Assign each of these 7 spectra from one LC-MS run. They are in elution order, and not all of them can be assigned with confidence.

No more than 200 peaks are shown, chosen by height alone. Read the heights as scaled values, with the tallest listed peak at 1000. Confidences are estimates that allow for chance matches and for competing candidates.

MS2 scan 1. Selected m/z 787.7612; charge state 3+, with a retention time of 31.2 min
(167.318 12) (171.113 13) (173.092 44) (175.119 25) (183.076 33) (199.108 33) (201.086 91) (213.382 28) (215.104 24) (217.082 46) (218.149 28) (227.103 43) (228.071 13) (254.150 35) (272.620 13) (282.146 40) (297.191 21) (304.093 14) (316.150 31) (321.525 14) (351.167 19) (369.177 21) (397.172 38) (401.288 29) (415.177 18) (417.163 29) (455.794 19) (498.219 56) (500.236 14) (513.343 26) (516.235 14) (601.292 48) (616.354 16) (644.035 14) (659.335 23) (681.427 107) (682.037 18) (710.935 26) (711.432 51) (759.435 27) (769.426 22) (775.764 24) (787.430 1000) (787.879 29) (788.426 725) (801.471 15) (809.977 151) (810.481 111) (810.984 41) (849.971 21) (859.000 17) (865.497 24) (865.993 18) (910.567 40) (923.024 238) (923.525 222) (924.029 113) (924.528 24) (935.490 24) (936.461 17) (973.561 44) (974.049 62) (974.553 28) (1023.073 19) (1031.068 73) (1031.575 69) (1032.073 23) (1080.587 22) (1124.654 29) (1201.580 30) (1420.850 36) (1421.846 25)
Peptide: EAVDTPEPTPAKVDTKPAPVVAK isolated at M+1
Confidence in the match: firm
Share of listed intensity explained: 69%
Fragment ions:
m/z 171.113: internal AV
m/z 173.092: a2
m/z 183.076: b2-H2O
m/z 199.108: internal TP
m/z 201.086: b2
m/z 215.104: internal VD
m/z 217.082: internal DT
m/z 218.149: y2
m/z 227.103: internal PE
m/z 282.146: b3-H2O
m/z 297.191: internal PAK
m/z 316.150: internal VDT
m/z 397.172: b4-H2O
m/z 415.177: b4
m/z 455.794: y9++
m/z 498.219: b5-H2O
m/z 513.343: y5
m/z 516.235: b5
m/z 659.335: b13-H2O++
m/z 681.427: y7
m/z 710.935: y14++
m/z 711.432: y14++ 13C
m/z 787.430: precursor+++
m/z 801.471: y16-NH3++
m/z 809.977: y16++
m/z 810.481: y16++ 13C
m/z 810.984: y16++ 13C2
m/z 865.497: y17-H2O++
m/z 865.993: y17-H2O++ 13C
m/z 910.567: y9
m/z 923.024: y18++
m/z 923.525: y18++ 13C
m/z 924.029: y18++ 13C2
m/z 924.528: y18++ 13C3
m/z 973.561: y19++
m/z 1031.068: y20++
m/z 1031.575: y20++ 13C
m/z 1032.073: y20++ 13C2
m/z 1080.587: y21++
m/z 1124.654: y11
m/z 1420.850: y14
m/z 1421.846: y14 13C

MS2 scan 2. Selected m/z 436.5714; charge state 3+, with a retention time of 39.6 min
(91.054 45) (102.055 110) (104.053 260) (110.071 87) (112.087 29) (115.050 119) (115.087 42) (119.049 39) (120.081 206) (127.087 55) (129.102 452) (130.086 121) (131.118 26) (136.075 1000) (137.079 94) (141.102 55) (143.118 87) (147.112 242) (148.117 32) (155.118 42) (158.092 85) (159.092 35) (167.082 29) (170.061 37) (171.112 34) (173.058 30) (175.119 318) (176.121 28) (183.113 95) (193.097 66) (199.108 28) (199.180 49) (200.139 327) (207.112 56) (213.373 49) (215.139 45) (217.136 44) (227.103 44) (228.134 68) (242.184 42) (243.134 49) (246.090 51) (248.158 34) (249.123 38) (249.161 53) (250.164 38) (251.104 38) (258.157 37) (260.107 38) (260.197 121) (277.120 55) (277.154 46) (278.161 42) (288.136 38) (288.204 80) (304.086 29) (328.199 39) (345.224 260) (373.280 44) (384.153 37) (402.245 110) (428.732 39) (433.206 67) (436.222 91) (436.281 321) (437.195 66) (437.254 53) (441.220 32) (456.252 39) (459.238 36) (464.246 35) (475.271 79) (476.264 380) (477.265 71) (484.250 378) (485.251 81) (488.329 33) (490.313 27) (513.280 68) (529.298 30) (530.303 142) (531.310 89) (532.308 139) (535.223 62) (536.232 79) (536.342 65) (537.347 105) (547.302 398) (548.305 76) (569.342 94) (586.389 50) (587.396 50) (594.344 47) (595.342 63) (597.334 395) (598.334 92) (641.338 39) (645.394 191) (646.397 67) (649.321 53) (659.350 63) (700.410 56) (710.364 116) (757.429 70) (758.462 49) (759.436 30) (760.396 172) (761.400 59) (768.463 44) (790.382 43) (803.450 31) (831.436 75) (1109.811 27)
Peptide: TRPEIYAMGLR isolated at M+1
Confidence in the match: firm
Share of listed intensity explained: 48%
Fragment ions:
m/z 102.055: imm(E)
m/z 104.053: imm(M)
m/z 112.087: imm(R-NH3)
m/z 136.075: imm(Y)
m/z 137.079: imm(Y) 13C
m/z 143.118: internal GL-CO
m/z 158.092: y1-NH3
m/z 171.112: internal GL
m/z 175.119: y1
m/z 176.121: y1 13C
m/z 199.108: internal PE-CO
m/z 215.139: internal EI-CO
m/z 227.103: internal PE
m/z 243.134: internal EI
m/z 249.161: internal IY-CO
m/z 258.157: b2
m/z 260.107: internal AMG
m/z 277.154: internal IY
m/z 288.204: y2
m/z 328.199: y3-NH3
m/z 345.224: y3
m/z 456.252: a4
m/z 459.238: y4-NH3
m/z 476.264: y4
m/z 477.265: y4 13C
m/z 484.250: b4
m/z 485.251: b4 13C
m/z 547.302: y5
m/z 548.305: y5 13C
m/z 569.342: a5
m/z 597.334: b5
m/z 598.334: b5 13C
m/z 710.364: y6
m/z 760.396: b6
m/z 761.400: b6 13C
m/z 831.436: b7

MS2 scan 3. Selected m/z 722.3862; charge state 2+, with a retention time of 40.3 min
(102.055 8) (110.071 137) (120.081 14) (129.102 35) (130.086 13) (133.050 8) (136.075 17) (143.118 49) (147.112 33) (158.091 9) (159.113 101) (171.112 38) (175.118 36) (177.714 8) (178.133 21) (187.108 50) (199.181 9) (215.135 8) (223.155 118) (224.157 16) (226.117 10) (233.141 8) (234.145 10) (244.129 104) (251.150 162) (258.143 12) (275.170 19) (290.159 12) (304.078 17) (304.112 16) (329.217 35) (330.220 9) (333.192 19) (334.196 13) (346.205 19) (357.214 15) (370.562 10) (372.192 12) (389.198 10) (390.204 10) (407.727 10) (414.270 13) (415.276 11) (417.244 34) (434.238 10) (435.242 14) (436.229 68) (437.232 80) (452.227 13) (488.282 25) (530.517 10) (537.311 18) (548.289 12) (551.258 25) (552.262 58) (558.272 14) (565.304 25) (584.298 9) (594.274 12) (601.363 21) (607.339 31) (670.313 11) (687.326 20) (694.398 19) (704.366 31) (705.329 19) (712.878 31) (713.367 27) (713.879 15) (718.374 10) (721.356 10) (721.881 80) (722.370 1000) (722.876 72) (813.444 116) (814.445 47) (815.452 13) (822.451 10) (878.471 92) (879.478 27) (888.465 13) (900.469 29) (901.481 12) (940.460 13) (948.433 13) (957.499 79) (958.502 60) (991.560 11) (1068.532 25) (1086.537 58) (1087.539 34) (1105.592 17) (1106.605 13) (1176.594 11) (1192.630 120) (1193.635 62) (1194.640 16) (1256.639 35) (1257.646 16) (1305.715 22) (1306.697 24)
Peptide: HLSNLPTLTYGAR isolated at M+1
Confidence in the match: good
Share of listed intensity explained: 24%
Fragment ions:
m/z 110.071: imm(H)
m/z 136.075: imm(Y)
m/z 158.091: y1-NH3
m/z 175.118: y1
m/z 223.155: a2
m/z 224.157: a2 13C
m/z 233.141: b2-H2O
m/z 251.150: b2
m/z 452.227: b4
m/z 537.311: a5
m/z 548.289: b5-NH3
m/z 565.304: b5
m/z 712.878: precursor-H2O++
m/z 713.367: precursor-NH3++
m/z 878.471: y8
m/z 879.478: y8 13C
m/z 991.560: y9
m/z 1105.592: y10
m/z 1192.630: y11
m/z 1193.635: y11 13C
m/z 1194.640: y11 13C2
m/z 1305.715: y12

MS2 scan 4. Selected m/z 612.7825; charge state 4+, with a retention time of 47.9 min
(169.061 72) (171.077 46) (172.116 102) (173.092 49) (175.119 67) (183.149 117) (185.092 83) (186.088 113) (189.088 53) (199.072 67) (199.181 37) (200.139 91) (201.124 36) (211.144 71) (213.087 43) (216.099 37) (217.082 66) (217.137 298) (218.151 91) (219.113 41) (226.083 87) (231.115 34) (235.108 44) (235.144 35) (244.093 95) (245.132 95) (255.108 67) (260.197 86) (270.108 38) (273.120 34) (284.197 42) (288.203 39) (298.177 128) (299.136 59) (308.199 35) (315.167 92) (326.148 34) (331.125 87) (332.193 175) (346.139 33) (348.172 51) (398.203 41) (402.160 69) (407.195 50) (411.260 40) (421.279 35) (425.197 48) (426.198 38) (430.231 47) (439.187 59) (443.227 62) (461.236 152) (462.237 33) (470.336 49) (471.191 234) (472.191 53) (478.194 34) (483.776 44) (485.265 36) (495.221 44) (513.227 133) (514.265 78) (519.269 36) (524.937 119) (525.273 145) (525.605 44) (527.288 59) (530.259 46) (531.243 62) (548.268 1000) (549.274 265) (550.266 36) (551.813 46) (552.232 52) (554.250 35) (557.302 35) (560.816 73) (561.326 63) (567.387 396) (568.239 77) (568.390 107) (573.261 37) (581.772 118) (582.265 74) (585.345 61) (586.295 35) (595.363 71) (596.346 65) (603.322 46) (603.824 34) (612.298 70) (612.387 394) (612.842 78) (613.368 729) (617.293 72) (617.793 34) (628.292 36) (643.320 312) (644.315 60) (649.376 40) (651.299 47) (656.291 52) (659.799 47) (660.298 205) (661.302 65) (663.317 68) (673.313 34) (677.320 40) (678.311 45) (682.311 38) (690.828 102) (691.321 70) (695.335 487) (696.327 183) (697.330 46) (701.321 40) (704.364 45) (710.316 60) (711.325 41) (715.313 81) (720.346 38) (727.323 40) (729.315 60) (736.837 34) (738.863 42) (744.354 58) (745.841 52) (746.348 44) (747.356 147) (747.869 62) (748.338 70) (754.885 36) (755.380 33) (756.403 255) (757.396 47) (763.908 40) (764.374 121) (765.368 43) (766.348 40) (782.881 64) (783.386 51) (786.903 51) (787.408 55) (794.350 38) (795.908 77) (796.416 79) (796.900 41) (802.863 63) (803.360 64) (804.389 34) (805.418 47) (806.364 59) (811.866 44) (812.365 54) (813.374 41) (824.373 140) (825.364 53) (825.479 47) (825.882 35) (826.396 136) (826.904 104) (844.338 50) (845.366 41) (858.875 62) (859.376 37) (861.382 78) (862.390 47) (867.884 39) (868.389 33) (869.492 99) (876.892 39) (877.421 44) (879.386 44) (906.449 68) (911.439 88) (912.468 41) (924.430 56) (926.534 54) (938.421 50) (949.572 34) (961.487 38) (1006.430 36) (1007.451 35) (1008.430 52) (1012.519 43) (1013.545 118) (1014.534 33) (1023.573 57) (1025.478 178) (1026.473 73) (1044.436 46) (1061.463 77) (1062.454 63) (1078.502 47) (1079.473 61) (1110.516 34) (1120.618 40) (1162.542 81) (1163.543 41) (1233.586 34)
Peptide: ESAKDFSNEAKETANEFSENAK isolated at M+2
Confidence in the match: firm
Share of listed intensity explained: 30%
Fragment ions:
m/z 189.088: a2
m/z 199.072: b2-H2O
m/z 200.139: y2-H2O
m/z 201.124: y2-NH3
m/z 217.082: b2
m/z 218.151: y2
m/z 270.108: b3-H2O
m/z 315.167: y3-NH3
m/z 331.125: internal SNE
m/z 332.193: y3
m/z 348.172: y6++
m/z 398.203: b4-H2O
m/z 402.160: internal SNEA
m/z 430.231: internal AKET
m/z 443.227: y4-H2O
m/z 461.236: y4
m/z 462.237: internal AKDF
m/z 478.194: internal FSNE
m/z 513.227: b5-H2O
m/z 530.259: y5-H2O
m/z 531.243: b5
m/z 548.268: y5
m/z 549.274: y5 13C
m/z 659.799: b12-H2O++
m/z 660.298: b6-H2O
m/z 661.302: b6-H2O 13C
m/z 677.320: y6-H2O
m/z 678.311: b6
m/z 695.335: y6
m/z 710.316: b13-H2O++
m/z 745.841: b14-H2O++
m/z 746.348: b14-H2O++ 13C
m/z 802.863: b15-H2O++
m/z 803.360: b15-H2O++ 13C
m/z 806.364: y7-H2O
m/z 811.866: b15++
m/z 812.365: b15++ 13C
m/z 824.373: y7
m/z 861.382: b8-H2O
m/z 862.390: b8-H2O 13C
m/z 867.884: b16-NH3++
m/z 868.389: b16-NH3++ 13C
m/z 879.386: b8
m/z 938.421: y8
m/z 1007.451: y18-NH3++
m/z 1008.430: b9
m/z 1061.463: b10-H2O
m/z 1079.473: b10
m/z 1110.516: y10

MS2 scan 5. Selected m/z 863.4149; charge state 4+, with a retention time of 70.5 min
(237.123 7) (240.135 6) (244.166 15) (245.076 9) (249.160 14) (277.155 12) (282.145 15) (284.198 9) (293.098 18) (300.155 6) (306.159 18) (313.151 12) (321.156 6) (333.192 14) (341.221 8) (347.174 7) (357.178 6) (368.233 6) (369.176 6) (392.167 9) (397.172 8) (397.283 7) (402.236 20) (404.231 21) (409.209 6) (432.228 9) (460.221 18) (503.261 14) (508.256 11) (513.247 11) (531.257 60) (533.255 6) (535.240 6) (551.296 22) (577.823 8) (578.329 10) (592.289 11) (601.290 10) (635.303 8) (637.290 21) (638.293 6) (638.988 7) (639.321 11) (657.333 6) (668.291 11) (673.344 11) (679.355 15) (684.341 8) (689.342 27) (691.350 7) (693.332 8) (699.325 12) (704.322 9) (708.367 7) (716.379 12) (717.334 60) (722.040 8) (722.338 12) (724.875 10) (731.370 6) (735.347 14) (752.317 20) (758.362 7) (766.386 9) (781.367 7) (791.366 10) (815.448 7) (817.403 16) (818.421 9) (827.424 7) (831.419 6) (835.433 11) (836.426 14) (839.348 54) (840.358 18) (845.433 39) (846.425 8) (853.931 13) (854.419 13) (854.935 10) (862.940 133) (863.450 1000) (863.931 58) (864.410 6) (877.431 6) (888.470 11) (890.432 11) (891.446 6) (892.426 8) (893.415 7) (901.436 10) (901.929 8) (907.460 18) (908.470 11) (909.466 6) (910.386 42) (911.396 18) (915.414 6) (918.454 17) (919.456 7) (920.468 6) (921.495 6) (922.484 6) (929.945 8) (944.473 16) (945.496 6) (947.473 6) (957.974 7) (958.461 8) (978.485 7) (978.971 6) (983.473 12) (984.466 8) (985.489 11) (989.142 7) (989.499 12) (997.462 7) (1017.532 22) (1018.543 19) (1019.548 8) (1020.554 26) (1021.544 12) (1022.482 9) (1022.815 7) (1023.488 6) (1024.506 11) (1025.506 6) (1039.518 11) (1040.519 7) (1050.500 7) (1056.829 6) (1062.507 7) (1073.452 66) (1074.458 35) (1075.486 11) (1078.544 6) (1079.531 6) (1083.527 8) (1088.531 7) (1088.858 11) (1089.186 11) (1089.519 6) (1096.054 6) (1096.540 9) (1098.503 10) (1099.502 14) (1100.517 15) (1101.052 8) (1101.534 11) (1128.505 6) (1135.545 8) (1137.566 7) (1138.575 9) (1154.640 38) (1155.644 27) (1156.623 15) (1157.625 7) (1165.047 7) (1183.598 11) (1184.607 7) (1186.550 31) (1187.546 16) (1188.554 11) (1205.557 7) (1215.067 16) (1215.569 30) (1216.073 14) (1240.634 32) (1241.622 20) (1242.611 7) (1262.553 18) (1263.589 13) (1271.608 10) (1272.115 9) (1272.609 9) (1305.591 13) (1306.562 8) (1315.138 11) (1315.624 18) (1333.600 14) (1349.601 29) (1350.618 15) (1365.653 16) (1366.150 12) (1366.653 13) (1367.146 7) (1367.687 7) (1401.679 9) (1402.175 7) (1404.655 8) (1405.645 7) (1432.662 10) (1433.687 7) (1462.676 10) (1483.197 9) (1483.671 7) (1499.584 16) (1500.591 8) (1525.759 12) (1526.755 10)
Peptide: VSPTTYATSITENELKDHLYIYASDEFEGR isolated at M+1
Confidence in the match: fair
Also possible: VSPTTYATSITEN(deam)ELKDHLYIYASDEFEGR [speculative]
Deamidation and a 13C precursor both add about 1 Da.
Fragment ions (best match):
m/z 282.145: internal PTT-H2O
m/z 300.155: internal PTT
m/z 357.178: internal NEL
m/z 508.256: y4
m/z 635.303: internal PTTYAT
m/z 637.290: y5
m/z 638.293: y5 13C
m/z 752.317: y6
m/z 791.366: y13-H2O++
m/z 839.348: y7
m/z 840.358: y7 13C
m/z 890.432: b9-H2O
m/z 910.386: y8
m/z 911.396: y8 13C
m/z 978.485: y16++
m/z 985.489: b18-H2O++
m/z 1022.482: y26+++
m/z 1022.815: y26+++ 13C
m/z 1073.452: y9
m/z 1074.458: y9 13C
m/z 1088.531: y28+++
m/z 1088.858: y28+++ 13C
m/z 1089.186: y28+++ 13C2
m/z 1089.519: y28+++ 13C3
m/z 1186.550: y10
m/z 1187.546: y10 13C
m/z 1188.554: y10 13C2
m/z 1215.067: y20++
m/z 1215.569: y20++ 13C
m/z 1216.073: y20++ 13C2
m/z 1271.608: y21++
m/z 1272.115: y21++ 13C
m/z 1272.609: y21++ 13C2
m/z 1315.138: y22++
m/z 1349.601: y11
m/z 1365.653: b13
m/z 1366.653: b13 13C
m/z 1462.676: y12

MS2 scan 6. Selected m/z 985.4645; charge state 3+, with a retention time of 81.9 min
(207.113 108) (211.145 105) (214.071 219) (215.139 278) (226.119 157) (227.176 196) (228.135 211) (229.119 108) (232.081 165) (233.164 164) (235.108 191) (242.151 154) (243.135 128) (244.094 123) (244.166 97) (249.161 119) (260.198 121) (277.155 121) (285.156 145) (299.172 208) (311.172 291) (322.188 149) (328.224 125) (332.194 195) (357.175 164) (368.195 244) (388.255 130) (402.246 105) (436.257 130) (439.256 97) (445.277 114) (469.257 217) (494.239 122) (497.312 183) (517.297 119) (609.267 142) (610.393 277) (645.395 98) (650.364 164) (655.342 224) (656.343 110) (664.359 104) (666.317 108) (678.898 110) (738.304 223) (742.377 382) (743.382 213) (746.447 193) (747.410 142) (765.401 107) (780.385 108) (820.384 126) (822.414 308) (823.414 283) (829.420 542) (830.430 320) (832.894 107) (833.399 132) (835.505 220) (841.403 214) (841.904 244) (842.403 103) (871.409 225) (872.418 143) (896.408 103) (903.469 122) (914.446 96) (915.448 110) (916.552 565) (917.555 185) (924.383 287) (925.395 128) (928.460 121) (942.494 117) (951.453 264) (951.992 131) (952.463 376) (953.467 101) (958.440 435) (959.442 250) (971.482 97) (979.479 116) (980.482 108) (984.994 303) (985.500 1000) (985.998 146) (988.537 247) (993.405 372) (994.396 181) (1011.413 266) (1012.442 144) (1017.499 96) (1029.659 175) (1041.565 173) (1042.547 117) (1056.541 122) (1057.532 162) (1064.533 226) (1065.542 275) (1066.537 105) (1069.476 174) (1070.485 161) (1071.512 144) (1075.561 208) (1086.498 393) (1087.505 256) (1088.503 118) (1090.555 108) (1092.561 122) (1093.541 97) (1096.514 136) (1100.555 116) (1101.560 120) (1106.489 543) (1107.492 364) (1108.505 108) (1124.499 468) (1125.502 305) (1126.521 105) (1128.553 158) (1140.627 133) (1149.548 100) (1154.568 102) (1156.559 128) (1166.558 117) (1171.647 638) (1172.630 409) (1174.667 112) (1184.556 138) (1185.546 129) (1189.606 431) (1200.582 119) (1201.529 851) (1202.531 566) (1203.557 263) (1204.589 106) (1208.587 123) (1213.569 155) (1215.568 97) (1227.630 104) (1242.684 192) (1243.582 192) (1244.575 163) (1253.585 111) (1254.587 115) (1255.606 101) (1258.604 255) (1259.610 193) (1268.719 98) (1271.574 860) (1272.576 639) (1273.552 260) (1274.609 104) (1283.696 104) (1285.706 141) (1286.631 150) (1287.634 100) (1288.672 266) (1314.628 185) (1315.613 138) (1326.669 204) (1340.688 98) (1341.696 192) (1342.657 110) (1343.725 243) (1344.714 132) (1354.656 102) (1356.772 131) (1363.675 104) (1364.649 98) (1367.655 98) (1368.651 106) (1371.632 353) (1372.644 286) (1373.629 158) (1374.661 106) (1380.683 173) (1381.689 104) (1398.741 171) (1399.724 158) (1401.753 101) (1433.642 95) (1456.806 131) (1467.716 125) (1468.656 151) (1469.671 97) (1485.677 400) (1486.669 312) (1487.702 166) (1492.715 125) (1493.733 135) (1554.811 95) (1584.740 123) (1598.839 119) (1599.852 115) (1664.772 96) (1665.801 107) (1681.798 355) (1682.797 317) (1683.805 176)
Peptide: DGLAHDEWSLFPVNGIDQSESWFFR isolated at M+2
Confidence in the match: firm
Share of listed intensity explained: 38%
Fragment ions:
m/z 242.151: internal GLA
m/z 285.156: internal NGI
m/z 311.172: internal PVN
m/z 322.188: y2
m/z 357.175: b4
m/z 368.195: internal PVNG
m/z 469.257: y3
m/z 494.239: b5
m/z 609.267: b6
m/z 655.342: y4
m/z 656.343: y4 13C
m/z 738.304: b7
m/z 742.377: y5
m/z 743.382: y5 13C
m/z 832.894: y14-NH3++
m/z 833.399: y14-NH3++ 13C
m/z 841.403: y14++
m/z 841.904: y14++ 13C
m/z 842.403: y14++ 13C2
m/z 871.409: y6
m/z 872.418: y6 13C
m/z 924.383: b8
m/z 958.440: y7
m/z 959.442: y7 13C
m/z 971.482: y16++
m/z 993.405: b9-H2O
m/z 1011.413: b9
m/z 1069.476: y8-NH3
m/z 1070.485: y8-NH3 13C
m/z 1086.498: y8
m/z 1087.505: y8 13C
m/z 1088.503: y8 13C2
m/z 1096.514: a10
m/z 1106.489: b10-H2O
m/z 1107.492: b10-H2O 13C
m/z 1108.505: b10-H2O 13C2
m/z 1124.499: b10
m/z 1125.502: b10 13C
m/z 1201.529: y9
m/z 1202.531: y9 13C
m/z 1243.582: a11
m/z 1244.575: a11 13C
m/z 1271.574: b11
m/z 1272.576: b11 13C
m/z 1314.628: y10
m/z 1371.632: y11
m/z 1372.644: y11 13C
m/z 1467.716: b13
m/z 1468.656: y12-NH3
m/z 1469.671: y12-NH3 13C
m/z 1485.677: y12
m/z 1486.669: y12 13C
m/z 1584.740: y13
m/z 1664.772: y14-NH3
m/z 1681.798: y14
m/z 1682.797: y14 13C
m/z 1683.805: y14 13C2

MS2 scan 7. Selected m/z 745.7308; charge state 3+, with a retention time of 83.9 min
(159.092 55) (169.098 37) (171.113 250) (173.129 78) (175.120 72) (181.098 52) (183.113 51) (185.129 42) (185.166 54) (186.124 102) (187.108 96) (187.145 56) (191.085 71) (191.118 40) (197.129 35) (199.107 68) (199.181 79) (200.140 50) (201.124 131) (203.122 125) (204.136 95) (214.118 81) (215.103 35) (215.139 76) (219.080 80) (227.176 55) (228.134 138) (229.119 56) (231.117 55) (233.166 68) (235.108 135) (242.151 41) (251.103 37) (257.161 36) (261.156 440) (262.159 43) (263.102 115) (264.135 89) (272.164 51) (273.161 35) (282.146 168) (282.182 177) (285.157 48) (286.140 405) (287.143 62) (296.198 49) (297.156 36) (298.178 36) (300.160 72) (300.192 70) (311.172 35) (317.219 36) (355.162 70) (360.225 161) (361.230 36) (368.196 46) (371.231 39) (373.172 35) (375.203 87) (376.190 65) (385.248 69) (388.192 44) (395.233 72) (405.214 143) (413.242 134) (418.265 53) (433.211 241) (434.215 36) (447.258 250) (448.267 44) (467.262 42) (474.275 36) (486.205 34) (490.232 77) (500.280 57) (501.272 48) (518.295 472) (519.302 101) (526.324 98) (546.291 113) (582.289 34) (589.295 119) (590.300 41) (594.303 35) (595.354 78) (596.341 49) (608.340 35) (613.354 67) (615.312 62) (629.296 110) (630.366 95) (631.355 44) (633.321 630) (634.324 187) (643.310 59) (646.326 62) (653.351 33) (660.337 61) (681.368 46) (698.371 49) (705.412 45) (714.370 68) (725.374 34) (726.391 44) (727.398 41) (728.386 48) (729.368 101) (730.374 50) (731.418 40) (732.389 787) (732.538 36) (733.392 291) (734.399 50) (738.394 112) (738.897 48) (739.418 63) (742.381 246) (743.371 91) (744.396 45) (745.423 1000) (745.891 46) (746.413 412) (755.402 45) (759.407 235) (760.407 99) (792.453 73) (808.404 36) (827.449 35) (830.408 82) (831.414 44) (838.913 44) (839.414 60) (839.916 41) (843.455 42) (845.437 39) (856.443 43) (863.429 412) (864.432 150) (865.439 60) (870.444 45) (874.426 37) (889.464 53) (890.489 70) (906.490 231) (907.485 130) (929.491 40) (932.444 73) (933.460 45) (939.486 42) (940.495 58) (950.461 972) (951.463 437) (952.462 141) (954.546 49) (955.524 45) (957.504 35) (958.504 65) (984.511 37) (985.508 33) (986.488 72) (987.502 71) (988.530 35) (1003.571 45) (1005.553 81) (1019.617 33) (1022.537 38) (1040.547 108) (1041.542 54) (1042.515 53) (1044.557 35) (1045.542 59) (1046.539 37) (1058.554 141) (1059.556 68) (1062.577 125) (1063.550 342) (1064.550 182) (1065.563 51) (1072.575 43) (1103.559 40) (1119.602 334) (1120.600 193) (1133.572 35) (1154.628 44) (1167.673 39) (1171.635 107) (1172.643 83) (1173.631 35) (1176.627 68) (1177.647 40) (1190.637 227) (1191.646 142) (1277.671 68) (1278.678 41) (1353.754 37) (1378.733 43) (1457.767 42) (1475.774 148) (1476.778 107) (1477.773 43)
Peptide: GIDFINVPTTLLSMVDASVGGK isolated at M+1
Confidence in the match: firm
Share of listed intensity explained: 61%
Fragment ions:
m/z 171.113: b2
m/z 173.129: internal LS-CO
m/z 181.098: internal PT-H2O
m/z 183.113: internal LS-H2O
m/z 186.124: y2-H2O
m/z 187.108: y2-NH3
m/z 187.145: internal TL-CO
m/z 191.085: internal SM-CO
m/z 197.129: internal VP
m/z 199.107: internal PT
m/z 199.181: internal LL-CO
m/z 200.140: internal IN-CO
m/z 201.124: internal LS
m/z 203.122: internal MV-CO
m/z 204.136: y2
m/z 214.118: internal NV
m/z 215.103: internal VD
m/z 215.139: internal TL
m/z 219.080: internal SM
m/z 227.176: internal LL
m/z 228.134: internal IN
m/z 229.119: internal ID
m/z 231.117: internal MV
m/z 235.108: internal DF-CO
m/z 261.156: y3
m/z 262.159: y3 13C
m/z 263.102: internal DF
m/z 286.140: b3
m/z 287.143: b3 13C
m/z 298.178: internal VPT
m/z 311.172: internal NVP
m/z 360.225: y4
m/z 361.230: y4 13C
m/z 373.172: internal VDAS
m/z 375.203: internal FIN
m/z 376.190: internal IDF
m/z 405.214: a4
m/z 413.242: internal PTTL
m/z 433.211: b4
m/z 434.215: b4 13C
m/z 447.258: y5
m/z 474.275: internal FINV
m/z 490.232: internal DFIN
m/z 500.280: y6-H2O
m/z 501.272: y6-NH3
m/z 518.295: y6
m/z 519.302: y6 13C
m/z 526.324: internal PTTLL
m/z 546.291: b5
m/z 613.354: internal PTTLLS
m/z 615.312: y7-H2O
m/z 633.321: y7
m/z 634.324: y7 13C
m/z 643.310: b6-NH3
m/z 660.337: b6
m/z 714.370: y8-H2O
m/z 726.391: y21+++
m/z 732.389: y8
m/z 733.392: y8 13C
m/z 734.399: y8 13C2
m/z 738.394: y15++
m/z 738.897: y15++ 13C
m/z 742.381: b7-NH3
m/z 759.407: b7
m/z 760.407: b7 13C
m/z 863.429: y9
m/z 864.432: y9 13C
m/z 865.439: y9 13C2
m/z 932.444: y10-H2O
m/z 939.486: b9-H2O
m/z 940.495: b9-H2O 13C
m/z 950.461: y10
m/z 951.463: y10 13C
m/z 952.462: y10 13C2
m/z 957.504: b9
m/z 958.504: b9 13C
m/z 1040.547: b10-H2O
m/z 1041.542: b10-H2O 13C
m/z 1045.542: y11-H2O
m/z 1046.539: y11-H2O 13C
m/z 1058.554: b10
m/z 1059.556: b10 13C
m/z 1063.550: y11
m/z 1064.550: y11 13C
m/z 1171.635: b11
m/z 1172.643: b11 13C
m/z 1176.627: y12
m/z 1277.671: y13
m/z 1278.678: y13 13C
m/z 1353.754: b13-H2O
m/z 1378.733: y14
m/z 1457.767: y15-H2O
m/z 1475.774: y15
m/z 1476.778: y15 13C
m/z 1477.773: y15 13C2

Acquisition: The specimen is from Maribacter sp. MAR_2009_72. Digestion protease: trypsin. MS/MS on Q Exactive HF, fragmentation by HCD.